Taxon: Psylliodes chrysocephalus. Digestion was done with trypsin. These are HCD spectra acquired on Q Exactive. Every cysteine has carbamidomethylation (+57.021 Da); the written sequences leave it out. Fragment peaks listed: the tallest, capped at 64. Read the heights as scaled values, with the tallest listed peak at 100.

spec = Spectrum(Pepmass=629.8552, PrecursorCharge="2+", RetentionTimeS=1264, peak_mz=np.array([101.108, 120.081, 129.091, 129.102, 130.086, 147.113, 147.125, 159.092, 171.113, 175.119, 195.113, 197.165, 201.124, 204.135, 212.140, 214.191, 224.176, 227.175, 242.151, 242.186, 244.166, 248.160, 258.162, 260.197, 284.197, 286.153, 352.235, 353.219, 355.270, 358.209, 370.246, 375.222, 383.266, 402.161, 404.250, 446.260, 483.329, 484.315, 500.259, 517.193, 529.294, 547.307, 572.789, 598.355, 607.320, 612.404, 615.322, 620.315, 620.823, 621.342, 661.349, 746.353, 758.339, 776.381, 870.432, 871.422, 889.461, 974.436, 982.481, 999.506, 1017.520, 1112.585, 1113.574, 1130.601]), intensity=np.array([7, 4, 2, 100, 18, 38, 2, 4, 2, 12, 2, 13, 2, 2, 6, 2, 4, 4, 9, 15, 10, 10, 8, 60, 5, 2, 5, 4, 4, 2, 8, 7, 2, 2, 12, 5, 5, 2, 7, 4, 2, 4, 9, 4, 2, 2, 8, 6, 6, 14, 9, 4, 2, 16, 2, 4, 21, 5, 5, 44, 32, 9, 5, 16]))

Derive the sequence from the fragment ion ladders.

A neutral mass of 1257.696 Da follows from the precursor at m/z 629.8552 with charge 2+.

y series, read from the C-terminus, starting from water plus a proton (19.018):
y1 147.113: +128.095 = K
y2 260.197: +113.084 = L/I
y3 375.222: +115.025 = D
y4 446.260: +71.038 = A
y5 547.307: +101.047 = T
y6 661.349: +114.042 = N
y7 776.381: +115.032 = D
y8 889.461: +113.080 = L/I
y9 1017.520: +128.059 = Q
y10 1130.601: +113.081 = L/I
From the final y ion to the whole peptide (MH+): 128.10 = K

The b series is read from the N-terminus and starts from a proton (1.007):
b2 242.186: +241.179 = possibly K + L/I
b3 370.246: +128.060 = Q
b4 483.329: +113.083 = L/I
b5 598.355: +115.026 = D
b ion 999.506: +401.151 = a stretch that the mass alone does not identify
b ion 1112.585: +113.079 = L/I
Interval from the last b ion to the full peptide (MH+ less H2O): 128.11 = K

The match is the peptide KIQIDNTADIK. Its calculated mass is 1257.693 Da. The steps do not tell L from I, so the letters chosen there are not shown by the ladders.

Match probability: 0.99
Annotated peaks: 129.102 [y1-H2O] | 260.197 [y2] | 999.506 [b9] | 147.113 [y1] | 1017.520 [y9] | 889.461 [y8] | 130.086 [y1-NH3] | 776.381 [y7] | 1130.601 [y10] | 242.186 [b2] | 621.342 [precursor-NH3++] | 661.349 [y6] | 1112.585 [b10] | 242.151 [IQ internal] | 370.246 [b3] | 101.108 [a1] | 500.259 [b9++] | 375.222 [y3] | 352.235 [b3-H2O] | 1113.574 [y10-NH3] | 982.481 [b9-NH3] | 483.329 [b4] | 446.260 [y4] | 353.219 [b3-NH3] | 224.176 [b2-H2O] | 598.355 [b5] | 547.307 [y5] | 529.294 [y5-H2O] | 214.191 [a2] | 402.161 [DNTA internal]